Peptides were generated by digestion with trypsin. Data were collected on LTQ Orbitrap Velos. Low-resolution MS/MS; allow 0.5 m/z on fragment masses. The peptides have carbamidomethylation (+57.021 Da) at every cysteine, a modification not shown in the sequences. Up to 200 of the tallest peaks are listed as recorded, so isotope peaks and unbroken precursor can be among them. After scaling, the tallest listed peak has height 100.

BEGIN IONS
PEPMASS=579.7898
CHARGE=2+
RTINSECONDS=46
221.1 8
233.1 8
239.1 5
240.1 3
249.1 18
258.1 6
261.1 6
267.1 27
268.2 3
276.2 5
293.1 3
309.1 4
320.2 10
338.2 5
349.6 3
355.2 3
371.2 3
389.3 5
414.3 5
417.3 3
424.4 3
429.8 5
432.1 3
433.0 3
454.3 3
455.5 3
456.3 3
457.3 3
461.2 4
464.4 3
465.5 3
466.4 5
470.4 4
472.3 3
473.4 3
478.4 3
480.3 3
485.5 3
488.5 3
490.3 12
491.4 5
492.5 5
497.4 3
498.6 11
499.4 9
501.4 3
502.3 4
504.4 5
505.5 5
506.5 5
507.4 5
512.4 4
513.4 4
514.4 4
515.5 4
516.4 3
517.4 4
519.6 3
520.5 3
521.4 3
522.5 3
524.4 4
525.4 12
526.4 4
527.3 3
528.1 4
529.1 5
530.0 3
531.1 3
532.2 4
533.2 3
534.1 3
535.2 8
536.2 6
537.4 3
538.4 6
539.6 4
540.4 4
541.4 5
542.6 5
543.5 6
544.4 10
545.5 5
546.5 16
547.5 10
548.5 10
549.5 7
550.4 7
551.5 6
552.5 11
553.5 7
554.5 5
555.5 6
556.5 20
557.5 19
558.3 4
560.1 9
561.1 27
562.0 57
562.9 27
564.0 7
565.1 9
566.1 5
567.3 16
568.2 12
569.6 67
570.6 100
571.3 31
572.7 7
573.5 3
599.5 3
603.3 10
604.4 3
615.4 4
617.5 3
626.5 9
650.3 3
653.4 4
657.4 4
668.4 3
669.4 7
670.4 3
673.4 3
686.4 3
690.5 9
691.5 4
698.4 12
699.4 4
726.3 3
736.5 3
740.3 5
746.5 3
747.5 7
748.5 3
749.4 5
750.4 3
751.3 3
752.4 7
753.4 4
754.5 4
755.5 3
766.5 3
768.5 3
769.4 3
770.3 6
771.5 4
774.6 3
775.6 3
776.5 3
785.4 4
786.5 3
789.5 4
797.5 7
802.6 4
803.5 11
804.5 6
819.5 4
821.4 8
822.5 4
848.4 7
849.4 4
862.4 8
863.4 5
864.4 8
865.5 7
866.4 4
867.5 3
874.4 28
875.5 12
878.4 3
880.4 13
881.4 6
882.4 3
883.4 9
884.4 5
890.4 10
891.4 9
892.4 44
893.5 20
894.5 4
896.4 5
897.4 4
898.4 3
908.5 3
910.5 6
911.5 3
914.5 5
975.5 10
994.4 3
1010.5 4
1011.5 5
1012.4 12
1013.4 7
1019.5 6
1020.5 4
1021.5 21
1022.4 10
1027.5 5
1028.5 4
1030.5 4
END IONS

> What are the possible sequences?
HEAW(diox)ITLEK, probability 0.90

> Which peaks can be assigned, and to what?
239.1 a2
249.1 b2-H2O
267.1 b2
276.2 y2
320.2 b3-H2O
338.2 b3
389.3 y3
490.3 y4
491.4 y4+i
570.6 precursor-H2O(2+)
603.3 y5
604.4 y5+i
669.4 b5
670.4 b5+i
770.3 b6
771.5 b6+i
821.4 y6
822.5 y6+i
874.4 y7-H2O
875.5 y7-H2O+i
883.4 b7
884.4 b7+i
892.4 y7
893.5 y7+i
994.4 b8-H2O
1012.4 b8
1013.4 b8+i
1021.5 y8
1022.4 y8+i

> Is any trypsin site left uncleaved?
Missed sites: 0.

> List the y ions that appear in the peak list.
y2, y3, y4, y5, y6, y7 and y8.